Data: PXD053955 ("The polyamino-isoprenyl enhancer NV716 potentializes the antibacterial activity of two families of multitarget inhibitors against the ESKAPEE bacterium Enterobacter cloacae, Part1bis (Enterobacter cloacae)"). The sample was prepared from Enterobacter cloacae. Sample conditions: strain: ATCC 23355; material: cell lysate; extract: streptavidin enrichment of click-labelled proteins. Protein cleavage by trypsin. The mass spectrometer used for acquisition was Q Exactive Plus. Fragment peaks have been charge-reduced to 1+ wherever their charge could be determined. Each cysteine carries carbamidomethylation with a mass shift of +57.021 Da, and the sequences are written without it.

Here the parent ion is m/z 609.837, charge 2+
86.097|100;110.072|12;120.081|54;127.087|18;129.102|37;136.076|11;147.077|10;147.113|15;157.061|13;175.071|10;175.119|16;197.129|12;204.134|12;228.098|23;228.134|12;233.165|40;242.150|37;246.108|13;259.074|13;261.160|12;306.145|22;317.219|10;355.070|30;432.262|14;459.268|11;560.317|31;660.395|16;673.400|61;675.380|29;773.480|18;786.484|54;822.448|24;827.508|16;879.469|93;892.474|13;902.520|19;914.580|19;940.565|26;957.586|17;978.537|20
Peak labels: y1 +K (147.11) | y2 +G (204.13) | y3 +L (317.22) | y6 +TEL (660.40) | y7 +L (773.48) | y8 +E (902.52) | b2 +SS (175.07) | b3 +A (246.11) | y1-18 (129.10) | b2-18 (157.06) | b3-18 (228.10) | a2 (147.08) | immonium L/I (86.10)
Peptide matches:
1. SSAAELTELLGK 0.90
Elemental formula: C52H91N13O20; Calculated mass: 1217.6503 Da; Cleavages seen: 8 of 11; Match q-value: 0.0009; Species: Enterobacter cloacae; Neutral mass: 1217.659 Da